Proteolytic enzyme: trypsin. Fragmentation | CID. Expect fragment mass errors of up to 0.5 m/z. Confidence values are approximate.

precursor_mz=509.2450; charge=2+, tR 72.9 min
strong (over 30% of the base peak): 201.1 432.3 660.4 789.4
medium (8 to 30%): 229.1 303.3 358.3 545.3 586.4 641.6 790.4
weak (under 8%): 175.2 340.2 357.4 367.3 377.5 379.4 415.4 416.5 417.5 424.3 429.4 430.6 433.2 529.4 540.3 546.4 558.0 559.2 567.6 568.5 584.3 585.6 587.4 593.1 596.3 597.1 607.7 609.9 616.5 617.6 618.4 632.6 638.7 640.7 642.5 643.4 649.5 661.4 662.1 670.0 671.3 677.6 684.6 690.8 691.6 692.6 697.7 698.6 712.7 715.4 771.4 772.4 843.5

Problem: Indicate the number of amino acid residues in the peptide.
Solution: Residue count: 8.

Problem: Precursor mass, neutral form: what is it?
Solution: The value is 1016.475 Da, the product of (m/z − 1.00728) and 2.

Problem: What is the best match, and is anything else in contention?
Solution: DIEDLEQR (almost certain, 99%)

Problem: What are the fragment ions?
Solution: y6 at 789.4, y5 at 660.4, a2 at 201.1, y3 at 432.3, b2 at 229.1, y6+i at 790.4, y4 at 545.3, b5 at 586.4, y2 at 303.3, b3 at 358.3, y6-18 at 771.4, y5+i at 661.4, b6 at 715.4, b3-18 at 340.2, b7 at 843.5, y4+i at 546.4, y3+i at 433.2, b5+i at 587.4, y1 at 175.2

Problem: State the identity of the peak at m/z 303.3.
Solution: The ion at m/z 303.3 is y2, corresponding to the last 2 residues (QR), charge 1+.